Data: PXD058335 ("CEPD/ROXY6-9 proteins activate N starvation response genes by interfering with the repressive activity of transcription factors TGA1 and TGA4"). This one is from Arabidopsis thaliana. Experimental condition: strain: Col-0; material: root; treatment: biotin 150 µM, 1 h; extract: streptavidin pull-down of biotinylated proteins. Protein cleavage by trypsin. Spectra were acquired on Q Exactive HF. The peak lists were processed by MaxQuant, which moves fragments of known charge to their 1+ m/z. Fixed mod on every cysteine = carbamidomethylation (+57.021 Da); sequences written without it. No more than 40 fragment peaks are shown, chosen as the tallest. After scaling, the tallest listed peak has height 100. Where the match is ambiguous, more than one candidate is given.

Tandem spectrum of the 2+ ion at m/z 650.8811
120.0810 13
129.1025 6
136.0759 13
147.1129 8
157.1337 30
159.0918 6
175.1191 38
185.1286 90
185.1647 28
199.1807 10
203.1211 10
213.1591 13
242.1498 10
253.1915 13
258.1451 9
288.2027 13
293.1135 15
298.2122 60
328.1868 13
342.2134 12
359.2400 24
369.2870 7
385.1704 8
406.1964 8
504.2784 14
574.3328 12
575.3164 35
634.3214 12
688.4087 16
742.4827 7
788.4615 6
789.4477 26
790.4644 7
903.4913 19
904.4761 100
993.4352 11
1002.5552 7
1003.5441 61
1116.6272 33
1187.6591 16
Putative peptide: IALVDTLASQ(deam)IR (very strong, 98%)
Mods: deamidation on Q10
Precursor mass error: +6.0 ppm
Share of listed intensity explained: 68%
Bonds covered: 9 of 11
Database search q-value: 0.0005
Order not fixed by the main ion series: T6-L7, S9-Q10
Peak assignments: 157.1337 -> a2 | 175.1191 -> y1 | 185.1286 -> b2 | 185.1647 -> int. LV-CO | 213.1591 -> int. LV | 288.2027 -> y2 | 298.2122 -> b3 | 328.1868 -> int. LVD | 504.2784 -> y4 | 575.3164 -> y5 | 789.4477 -> y7 | 904.4761 -> y8 | 1003.5441 -> y9 | 1116.6272 -> y10 | 1187.6591 -> y11